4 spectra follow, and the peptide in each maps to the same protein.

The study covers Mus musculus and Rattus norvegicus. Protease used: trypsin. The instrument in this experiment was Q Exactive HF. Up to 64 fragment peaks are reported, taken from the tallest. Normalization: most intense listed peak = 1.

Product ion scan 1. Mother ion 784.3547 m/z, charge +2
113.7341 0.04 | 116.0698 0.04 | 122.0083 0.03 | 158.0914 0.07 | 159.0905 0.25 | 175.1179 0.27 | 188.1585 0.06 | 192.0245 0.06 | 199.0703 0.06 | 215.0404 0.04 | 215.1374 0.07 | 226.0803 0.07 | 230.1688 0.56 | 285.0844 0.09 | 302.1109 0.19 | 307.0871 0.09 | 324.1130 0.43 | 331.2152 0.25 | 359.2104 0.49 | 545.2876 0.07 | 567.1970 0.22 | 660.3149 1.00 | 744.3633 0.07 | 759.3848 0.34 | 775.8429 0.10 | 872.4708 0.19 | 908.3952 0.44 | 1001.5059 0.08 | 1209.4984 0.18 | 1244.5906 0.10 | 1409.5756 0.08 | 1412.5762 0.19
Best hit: (tmt)-EWDVLENEC(mmts)R - very high
Annotation: {"158.0914": "y1-NH3", "159.0905": "immonium W", "175.1179": "y1", "230.1688": "intact tag", "302.1109": "internal WD", "307.0871": "y2-NH3", "324.1130": "y2", "331.2152": "a1", "359.2104": "b1", "545.2876": "b2", "567.1970": "y4", "660.3149": "b3", "759.3848": "b4", "775.8429": "p-NH3++", "872.4708": "b5", "908.3952": "y7", "1001.5059": "b6", "1209.4984": "y9", "1244.5906": "b8"}

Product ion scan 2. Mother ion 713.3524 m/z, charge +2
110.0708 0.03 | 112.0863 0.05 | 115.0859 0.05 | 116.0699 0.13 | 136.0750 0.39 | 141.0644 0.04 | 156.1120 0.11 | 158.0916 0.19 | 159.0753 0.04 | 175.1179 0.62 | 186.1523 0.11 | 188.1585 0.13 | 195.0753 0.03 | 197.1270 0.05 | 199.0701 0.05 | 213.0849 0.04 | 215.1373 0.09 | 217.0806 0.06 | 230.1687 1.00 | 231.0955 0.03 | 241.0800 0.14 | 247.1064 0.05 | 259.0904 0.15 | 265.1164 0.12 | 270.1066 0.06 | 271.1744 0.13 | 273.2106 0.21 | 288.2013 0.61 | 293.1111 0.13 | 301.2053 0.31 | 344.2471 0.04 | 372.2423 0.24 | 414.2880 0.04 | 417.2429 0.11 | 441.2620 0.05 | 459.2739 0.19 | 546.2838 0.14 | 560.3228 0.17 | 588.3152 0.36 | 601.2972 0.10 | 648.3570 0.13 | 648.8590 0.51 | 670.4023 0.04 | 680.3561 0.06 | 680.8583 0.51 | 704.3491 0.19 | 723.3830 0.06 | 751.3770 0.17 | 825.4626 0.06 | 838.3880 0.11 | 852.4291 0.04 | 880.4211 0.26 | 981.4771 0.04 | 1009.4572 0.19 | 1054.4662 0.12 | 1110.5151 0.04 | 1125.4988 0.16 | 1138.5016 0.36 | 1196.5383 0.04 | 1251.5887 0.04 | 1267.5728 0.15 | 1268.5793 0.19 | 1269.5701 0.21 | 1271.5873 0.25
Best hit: (tmt)-AASEYEEEIR - very high
Annotation: {"112.0863": "immonium R-NH3", "136.0750": "immonium Y", "141.0644": "internal AS-H2O", "158.0916": "y1-NH3", "159.0753": "internal AS", "175.1179": "y1", "199.0701": "internal SE-H2O", "217.0806": "internal SE", "230.1687": "intact tag", "231.0955": "internal EE-CO", "241.0800": "internal EE-H2O", "259.0904": "internal EE", "265.1164": "internal EY-CO", "271.1744": "y2-NH3", "273.2106": "a1", "288.2013": "y2", "293.1111": "internal EY", "301.2053": "b1", "344.2471": "a2", "372.2423": "b2", "417.2429": "y3", "441.2620": "b3-H2O", "459.2739": "b3", "546.2838": "y4", "560.3228": "a4", "588.3152": "b4", "704.3491": "p-H2O++", "723.3830": "a5", "751.3770": "b5", "838.3880": "y6", "852.4291": "a6", "880.4211": "b6", "1009.4572": "b7", "1054.4662": "y8", "1110.5151": "a8", "1125.4988": "y9", "1138.5016": "b8", "1251.5887": "b9"}

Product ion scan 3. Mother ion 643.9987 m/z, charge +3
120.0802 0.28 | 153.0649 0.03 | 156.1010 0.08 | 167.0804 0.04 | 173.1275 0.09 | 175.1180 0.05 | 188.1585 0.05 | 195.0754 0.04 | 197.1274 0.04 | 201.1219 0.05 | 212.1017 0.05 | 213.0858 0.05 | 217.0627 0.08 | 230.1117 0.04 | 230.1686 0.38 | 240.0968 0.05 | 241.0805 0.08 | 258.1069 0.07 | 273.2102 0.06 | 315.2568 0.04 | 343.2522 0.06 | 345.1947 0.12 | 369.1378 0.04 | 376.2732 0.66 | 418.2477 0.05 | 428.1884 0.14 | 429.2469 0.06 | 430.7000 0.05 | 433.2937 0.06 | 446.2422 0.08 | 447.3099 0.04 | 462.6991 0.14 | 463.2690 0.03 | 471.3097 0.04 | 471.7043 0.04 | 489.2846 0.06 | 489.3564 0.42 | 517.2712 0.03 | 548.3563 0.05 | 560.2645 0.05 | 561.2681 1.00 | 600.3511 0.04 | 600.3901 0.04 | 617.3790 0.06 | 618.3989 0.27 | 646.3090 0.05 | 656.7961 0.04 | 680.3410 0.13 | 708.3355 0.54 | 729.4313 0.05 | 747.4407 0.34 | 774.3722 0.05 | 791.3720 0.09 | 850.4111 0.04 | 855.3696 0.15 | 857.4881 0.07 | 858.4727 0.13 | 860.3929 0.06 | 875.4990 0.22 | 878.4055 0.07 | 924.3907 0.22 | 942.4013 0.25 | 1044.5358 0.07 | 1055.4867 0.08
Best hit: (tmt)-DTDFM(ox)SLQEELK(tmt) - very high
Annotation: {"120.0802": "immonium F", "173.1275": "internal SL-CO", "201.1219": "internal SL", "230.1117": "internal QE-CO", "230.1686": "intact tag", "240.0968": "internal QE-H2O", "258.1069": "internal QE", "345.1947": "b1", "376.2732": "y1", "418.2477": "a2", "429.2469": "y5-H2O++", "446.2422": "b2", "489.3564": "y2", "561.2681": "b3", "600.3901": "y3-H2O", "618.3989": "y3", "680.3410": "a4", "708.3355": "b4", "729.4313": "y4-H2O", "747.4407": "y4", "791.3720": "b5-CH4SO", "855.3696": "b5", "857.4881": "y5-H2O", "858.4727": "y5-NH3", "875.4990": "y5", "878.4055": "b6-CH4SO", "924.3907": "b6-H2O", "942.4013": "b6", "1055.4867": "b7"}

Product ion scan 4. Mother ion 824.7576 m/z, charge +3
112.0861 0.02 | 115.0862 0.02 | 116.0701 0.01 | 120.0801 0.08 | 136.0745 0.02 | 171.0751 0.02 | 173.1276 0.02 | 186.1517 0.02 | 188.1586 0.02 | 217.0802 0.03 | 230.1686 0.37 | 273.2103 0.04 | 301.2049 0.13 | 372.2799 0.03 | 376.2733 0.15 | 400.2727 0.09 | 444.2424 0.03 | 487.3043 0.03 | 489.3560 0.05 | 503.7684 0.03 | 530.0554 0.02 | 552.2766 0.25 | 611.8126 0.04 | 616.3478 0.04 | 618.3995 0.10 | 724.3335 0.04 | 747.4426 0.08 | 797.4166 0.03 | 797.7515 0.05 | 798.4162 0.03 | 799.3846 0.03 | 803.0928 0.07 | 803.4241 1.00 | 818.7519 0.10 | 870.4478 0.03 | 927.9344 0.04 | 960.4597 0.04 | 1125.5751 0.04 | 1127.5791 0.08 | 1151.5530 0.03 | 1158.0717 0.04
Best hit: (tmt)-AVSERDTDFM(ox)SLQEELK(tmt) - very high
Annotation: {"112.0861": "immonium R-NH3", "120.0801": "immonium F", "230.1686": "intact tag", "273.2103": "a1", "301.2049": "b1", "372.2799": "a2", "376.2733": "y1", "400.2727": "b2", "444.2424": "b6++", "487.3043": "b3", "489.3560": "y2", "552.2766": "b8++", "616.3478": "b4", "618.3995": "y3", "747.4426": "y4", "799.3846": "b12++", "803.4241": "p-CH4SO+++", "818.7519": "p-H2O+++", "870.4478": "b6-NH3", "927.9344": "b14++"}

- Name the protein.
  Sarcolemmal membrane-associated protein (Slmap, P0C219, Rattus norvegicus).

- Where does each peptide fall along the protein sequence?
  AVSERDTDFMSLQEELK (622-638), DTDFMSLQEELK (627-638), AASEYEEEIR (650-659), EWDVLENECR (694-703).

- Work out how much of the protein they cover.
  37 of its 858 residues (4%).